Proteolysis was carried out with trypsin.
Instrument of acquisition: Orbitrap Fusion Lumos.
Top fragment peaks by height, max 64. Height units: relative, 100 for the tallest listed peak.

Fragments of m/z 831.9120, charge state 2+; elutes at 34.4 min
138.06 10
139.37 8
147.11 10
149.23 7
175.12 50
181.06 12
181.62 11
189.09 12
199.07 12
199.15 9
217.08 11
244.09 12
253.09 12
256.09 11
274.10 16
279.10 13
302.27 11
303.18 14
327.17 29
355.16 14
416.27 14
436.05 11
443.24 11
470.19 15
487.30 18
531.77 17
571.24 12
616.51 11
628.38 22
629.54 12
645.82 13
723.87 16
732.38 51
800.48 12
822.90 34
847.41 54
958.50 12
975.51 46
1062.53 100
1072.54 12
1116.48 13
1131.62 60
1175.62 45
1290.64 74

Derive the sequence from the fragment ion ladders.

The precursor ion at m/z 831.9120 carries charge 2+, so its neutral mass is 1661.809 Da.

y-ion series, C-terminus onward, starting at 19.018 (water plus a proton):
y1 175.12: +156.10 = R
y2 303.18: +128.06 = Q
y3 416.27: +113.09 = L/I
y4 487.30: +71.03 = A
y6 732.38: +245.08 = possibly M + N
y7 847.41: +115.03 = D
y8 975.51: +128.10 = K
y9 1062.53: +87.02 = S
y10 1175.62: +113.09 = L/I
y11 1290.64: +115.02 = D
From the last y ion up to MH+: 372.18 = possibly W + W

b ladder (N-terminus first), start = proton (1.007):
b2 217.08: +216.07 = possibly D + T, or E + S
b3 274.10: +57.02 = G

Between the cleavages of b 274.10 and y 1290.64, by the precursor mass: 99.08 = V

The steps fix [216.07]GVDLSKD[245.08]ALQR, where a mass stands for residues that they leave open. Leu and Ile weigh the same, so both are written L.

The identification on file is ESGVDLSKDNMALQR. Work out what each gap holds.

216.07 = ES (calculated 216.075)
245.08 = NM (calculated 245.083)
Whole peptide: calculated 1661.804 Da, measured 1661.809.

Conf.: 99%
Fragment matches: 175.12: y1; 189.09: a2; 199.07: b2-H2O; 217.08: b2; 256.09: b3-H2O; 274.10: b3; 303.18: y2; 355.16: b4-H2O; 416.27: y3; 470.19: b5-H2O; 487.30: y4; 531.77: y9++; 723.87: y13++; 732.38: y6; 822.90: p-H2O++; 847.41: y7; 975.51: y8; 1062.53: y9; 1175.62: y10; 1290.64: y11